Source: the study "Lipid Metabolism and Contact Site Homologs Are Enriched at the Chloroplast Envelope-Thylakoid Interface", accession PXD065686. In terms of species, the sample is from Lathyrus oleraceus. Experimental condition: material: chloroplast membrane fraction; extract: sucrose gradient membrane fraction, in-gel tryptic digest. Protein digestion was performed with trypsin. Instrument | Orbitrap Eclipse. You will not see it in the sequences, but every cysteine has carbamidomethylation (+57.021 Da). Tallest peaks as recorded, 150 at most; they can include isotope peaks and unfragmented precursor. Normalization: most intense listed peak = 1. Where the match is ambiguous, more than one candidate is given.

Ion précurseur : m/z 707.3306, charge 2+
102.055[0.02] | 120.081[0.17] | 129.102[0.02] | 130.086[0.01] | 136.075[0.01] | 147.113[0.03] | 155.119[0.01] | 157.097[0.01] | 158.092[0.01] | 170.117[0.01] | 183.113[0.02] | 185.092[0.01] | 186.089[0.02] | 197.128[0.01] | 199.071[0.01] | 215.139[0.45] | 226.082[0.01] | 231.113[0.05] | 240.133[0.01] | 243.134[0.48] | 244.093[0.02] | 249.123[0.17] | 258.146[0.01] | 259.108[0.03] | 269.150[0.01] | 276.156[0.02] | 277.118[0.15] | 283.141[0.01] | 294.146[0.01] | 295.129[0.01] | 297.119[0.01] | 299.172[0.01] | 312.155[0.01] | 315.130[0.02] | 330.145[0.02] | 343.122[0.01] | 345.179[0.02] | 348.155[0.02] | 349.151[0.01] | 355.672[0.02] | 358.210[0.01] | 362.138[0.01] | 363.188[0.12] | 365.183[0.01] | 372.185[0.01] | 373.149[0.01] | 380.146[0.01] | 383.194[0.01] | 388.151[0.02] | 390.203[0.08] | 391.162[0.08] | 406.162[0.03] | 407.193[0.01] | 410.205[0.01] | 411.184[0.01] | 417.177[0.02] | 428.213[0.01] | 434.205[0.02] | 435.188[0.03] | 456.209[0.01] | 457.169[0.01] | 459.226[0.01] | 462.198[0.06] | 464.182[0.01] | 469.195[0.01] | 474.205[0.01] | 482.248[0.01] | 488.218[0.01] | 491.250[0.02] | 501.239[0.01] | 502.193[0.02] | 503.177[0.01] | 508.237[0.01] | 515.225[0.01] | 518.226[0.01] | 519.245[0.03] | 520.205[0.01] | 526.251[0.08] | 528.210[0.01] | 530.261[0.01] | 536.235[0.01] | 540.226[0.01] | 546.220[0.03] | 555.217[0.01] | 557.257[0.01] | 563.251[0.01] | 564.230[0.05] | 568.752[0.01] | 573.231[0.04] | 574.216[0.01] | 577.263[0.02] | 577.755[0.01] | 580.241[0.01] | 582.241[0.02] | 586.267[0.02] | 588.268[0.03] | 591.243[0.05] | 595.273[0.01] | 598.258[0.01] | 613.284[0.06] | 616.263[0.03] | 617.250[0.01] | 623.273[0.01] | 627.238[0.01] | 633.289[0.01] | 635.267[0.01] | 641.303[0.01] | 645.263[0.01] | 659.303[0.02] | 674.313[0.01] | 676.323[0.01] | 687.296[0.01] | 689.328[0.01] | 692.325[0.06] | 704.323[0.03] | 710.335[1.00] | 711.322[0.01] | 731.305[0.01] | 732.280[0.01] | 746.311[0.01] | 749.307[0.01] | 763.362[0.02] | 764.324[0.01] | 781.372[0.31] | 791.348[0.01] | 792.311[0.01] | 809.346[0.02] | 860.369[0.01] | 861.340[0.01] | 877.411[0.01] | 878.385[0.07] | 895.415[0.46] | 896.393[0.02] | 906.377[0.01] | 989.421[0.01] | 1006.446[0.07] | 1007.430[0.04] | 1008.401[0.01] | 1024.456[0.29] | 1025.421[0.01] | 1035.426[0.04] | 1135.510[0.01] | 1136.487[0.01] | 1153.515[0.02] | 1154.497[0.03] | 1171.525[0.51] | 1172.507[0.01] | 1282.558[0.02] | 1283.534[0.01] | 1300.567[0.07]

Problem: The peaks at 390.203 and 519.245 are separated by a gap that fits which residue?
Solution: The step is 129.042; glutamate (E) has residue mass 129.043 and matches it.

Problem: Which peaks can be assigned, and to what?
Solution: 147.113 = y1, 276.156 = y2, 363.188 = y3, 526.251 = y4, 613.284 = y5, 710.335 = y6, 355.672 = y6^2, 781.372 = y7, 895.415 = y8, 1024.456 = y9, 1171.525 = y10, 586.267 = y10^2, 1300.567 = y11, 243.134 = b2, 390.203 = b3, 519.245 = b4, 633.289 = b5, 704.323 = b6, 129.102 = y1-H2O, 130.086 = y1-NH3, 258.146 = y2-H2O, 345.179 = y3-H2O, 508.237 = y4-H2O, 595.273 = y5-H2O, 692.325 = y6-H2O, 763.362 = y7-H2O, 877.411 = y8-H2O, 878.385 = y8-NH3, 1006.446 = y9-H2O, 1007.430 = y9-NH3, 1153.515 = y10-H2O, 1154.497 = y10-NH3, 577.263 = y10-H2O^2, 577.755 = y10-NH3^2, 1282.558 = y11-H2O, 1283.534 = y11-NH3, 501.239 = b4-H2O, 616.263 = b5-NH3, 687.296 = b6-NH3, 215.139 = a2, 491.250 = a4, 157.097 = internal PS-CO, 158.092 = internal NA-CO, 185.092 = internal PS, 186.089 = internal NA, 226.082 = internal EN-H2O, 244.093 = internal EN, 249.123 = internal EF-CO, 259.108 = internal EF-H2O, 277.118 = internal EF, 283.141 = internal NAP, 297.119 = internal ENA-H2O, 315.130 = internal ENA, 330.145 = internal PSY-H2O, 348.155 = internal PSY, 362.138 = internal YSE-H2O, 373.149 = internal FEN-H2O, 380.146 = internal YSE, 388.151 = internal EFE-H2O, 391.162 = internal FEN, 406.162 = internal EFE, 435.188 = internal PSYS, 462.198 = internal FENA, 520.205 = internal EFEN, 564.230 = internal PSYSE, 102.055 = imm E, 120.081 = imm F, 136.075 = imm Y

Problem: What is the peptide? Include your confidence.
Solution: IEFENAPSYSEK
Match confidence: 99%
Alternatives: none

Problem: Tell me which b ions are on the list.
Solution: b2, b3, b4, b5 and b6.

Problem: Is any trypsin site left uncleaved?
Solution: None present.

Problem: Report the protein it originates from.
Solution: Tocopherol cyclase (KIW84_050747, A0A9D5ACW0, Pisum sativum), residues 285 to 296.

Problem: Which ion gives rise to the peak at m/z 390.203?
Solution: Assignment for m/z 390.203: b3, i.e. the first 3 residues (IEF), charge 1+.